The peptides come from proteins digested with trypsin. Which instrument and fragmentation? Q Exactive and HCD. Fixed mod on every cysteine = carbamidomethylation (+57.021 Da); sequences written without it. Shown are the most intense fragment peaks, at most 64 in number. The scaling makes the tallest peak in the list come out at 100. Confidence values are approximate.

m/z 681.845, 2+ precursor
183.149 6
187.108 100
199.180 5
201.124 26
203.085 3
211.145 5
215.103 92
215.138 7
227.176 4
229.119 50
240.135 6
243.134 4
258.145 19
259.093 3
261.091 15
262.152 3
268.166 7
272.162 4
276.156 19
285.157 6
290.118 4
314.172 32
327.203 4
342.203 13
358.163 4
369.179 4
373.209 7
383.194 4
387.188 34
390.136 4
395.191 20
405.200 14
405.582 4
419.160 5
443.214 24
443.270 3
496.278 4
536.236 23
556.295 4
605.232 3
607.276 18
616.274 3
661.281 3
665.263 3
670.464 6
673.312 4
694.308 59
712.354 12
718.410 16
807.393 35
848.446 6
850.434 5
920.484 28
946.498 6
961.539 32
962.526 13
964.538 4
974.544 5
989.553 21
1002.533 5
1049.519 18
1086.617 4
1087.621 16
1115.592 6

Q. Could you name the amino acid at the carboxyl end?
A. K, that is, lysine.

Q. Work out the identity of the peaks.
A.
| m/z | ion |
|---|---|
| 276.156 | y2 +EK |
| 405.200 | y3 +E |
| 536.236 | y4 +M |
| 607.276 | y5 +A |
| 694.308 | y6 +S |
| 807.393 | y7 +I |
| 920.484 | y8 +L |
| 1049.519 | y9 +E |
| 215.103 | b2 +DV |
| 314.172 | b3 +V |
| 443.214 | b4 +E |
| 556.295 | b5 +L |
| 258.145 | y2-H2O |
| 387.188 | y3-H2O |
| 395.191 | y7-H2O^2 |
| 187.108 | a2 |
| 199.180 | internal LI-CO |
| 201.124 | internal IS |
| 203.085 | internal AM |
| 215.138 | internal EL-CO |
| 227.176 | internal LI |
| 229.119 | internal VE |
| 243.134 | internal EL |
| 259.093 | internal EE |
| 261.091 | internal ME |
| 272.162 | internal ISA |
| 290.118 | internal SAM |
| 342.203 | internal VEL |
| 390.136 | internal MEE |
| 419.160 | internal SAME |

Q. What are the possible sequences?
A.
  DVVELISAMEEK, probability 99%

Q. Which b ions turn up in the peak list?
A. b2, b3, b4 and b5.